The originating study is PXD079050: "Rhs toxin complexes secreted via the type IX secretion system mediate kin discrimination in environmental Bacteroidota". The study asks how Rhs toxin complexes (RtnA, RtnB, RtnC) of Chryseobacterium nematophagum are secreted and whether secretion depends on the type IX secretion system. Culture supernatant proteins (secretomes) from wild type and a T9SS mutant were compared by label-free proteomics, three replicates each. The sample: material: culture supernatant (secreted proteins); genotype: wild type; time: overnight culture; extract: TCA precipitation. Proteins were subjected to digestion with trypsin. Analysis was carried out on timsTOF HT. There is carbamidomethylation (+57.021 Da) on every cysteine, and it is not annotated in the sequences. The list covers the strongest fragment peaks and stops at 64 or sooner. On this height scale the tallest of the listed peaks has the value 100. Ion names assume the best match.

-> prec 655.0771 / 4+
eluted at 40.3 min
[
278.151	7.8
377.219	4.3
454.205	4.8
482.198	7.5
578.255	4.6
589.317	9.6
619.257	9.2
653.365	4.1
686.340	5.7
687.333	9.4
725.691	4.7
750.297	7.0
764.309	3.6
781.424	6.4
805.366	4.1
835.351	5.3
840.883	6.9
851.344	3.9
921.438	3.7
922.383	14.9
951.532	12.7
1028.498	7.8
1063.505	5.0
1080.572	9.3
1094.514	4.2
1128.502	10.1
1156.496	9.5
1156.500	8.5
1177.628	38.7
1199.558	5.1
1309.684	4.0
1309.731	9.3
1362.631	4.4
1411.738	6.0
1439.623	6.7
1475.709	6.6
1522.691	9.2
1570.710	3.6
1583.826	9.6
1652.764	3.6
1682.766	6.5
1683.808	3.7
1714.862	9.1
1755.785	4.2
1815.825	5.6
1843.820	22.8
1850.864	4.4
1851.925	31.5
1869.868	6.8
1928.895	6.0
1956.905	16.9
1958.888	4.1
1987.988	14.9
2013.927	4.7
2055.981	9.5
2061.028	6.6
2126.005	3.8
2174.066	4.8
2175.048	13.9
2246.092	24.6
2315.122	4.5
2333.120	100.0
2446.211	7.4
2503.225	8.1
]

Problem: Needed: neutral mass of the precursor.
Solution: It comes to 2616.279 Da, via (m/z − 1.00728) × 4.

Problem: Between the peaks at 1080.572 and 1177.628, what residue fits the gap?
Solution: The match is proline (P): gap 97.056, residue mass 97.053.

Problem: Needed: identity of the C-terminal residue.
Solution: The residue is lysine (K).

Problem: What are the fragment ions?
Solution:
278.151,y2 +MK
377.219,y3 +V
653.365,y5 +YL
781.424,y7 +GA
951.532,y9 +GL
1080.572,y10 +E
1177.628,y11 +P
589.317,y11++
1411.738,y13 +PH
1583.826,y15 +TA
1714.862,y16 +M
1851.925,y17 +H
2175.048,y20 +DAH
725.691,y20+++
2246.092,y21 +A
2333.120,y22 +S
2446.211,y23 +L
2503.225,y24 +G
2315.122,y22-H2O

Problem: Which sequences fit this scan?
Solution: GGGLSADAHHMTAPHPEGLGAYLVMK
Estimated probability: 99%

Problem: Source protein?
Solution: 3-oxoacyl-[acyl-carrier-protein] synthase 2 (fabF, A0A3M7TJD1), residues 260 to 285.